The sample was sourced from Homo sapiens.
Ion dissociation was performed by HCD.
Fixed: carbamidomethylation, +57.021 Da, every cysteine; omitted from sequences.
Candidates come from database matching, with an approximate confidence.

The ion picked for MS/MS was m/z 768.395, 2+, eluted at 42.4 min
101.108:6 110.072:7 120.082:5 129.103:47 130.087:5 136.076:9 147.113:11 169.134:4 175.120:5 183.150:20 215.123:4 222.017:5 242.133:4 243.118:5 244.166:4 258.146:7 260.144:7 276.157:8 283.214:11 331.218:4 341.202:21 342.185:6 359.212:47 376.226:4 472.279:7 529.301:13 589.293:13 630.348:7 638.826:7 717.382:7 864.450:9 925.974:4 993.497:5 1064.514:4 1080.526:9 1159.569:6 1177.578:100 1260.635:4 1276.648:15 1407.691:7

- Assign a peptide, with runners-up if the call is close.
  KMVPSEFSTGPVEK
Confidence: 99%

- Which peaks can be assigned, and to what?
  a1	101.108
immonium F	120.082
y1-H2O	129.103
y1-NH3	130.087
y1	147.113
b2-H2O	242.133
b2-NH3	243.118
y2-H2O	258.146
b2	260.144
y2	276.157
a3	331.218
b3-H2O	341.202
b3-NH3	342.185
b3	359.212
y4	472.279
y5	529.301
y11++	589.293
y6	630.348
y12++	638.826
y7	717.382
y8	864.450
y9	993.497
b10	1064.514
y10	1080.526
y11-H2O	1159.569
y11	1177.578
b12	1260.635
y12	1276.648
y13	1407.691

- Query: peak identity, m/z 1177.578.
  m/z: 1177.578 | Ion: y11 | Description: the last 11 residues (PSEFSTGPVEK), charge 1+

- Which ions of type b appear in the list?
  b2, b3, b10 and b12.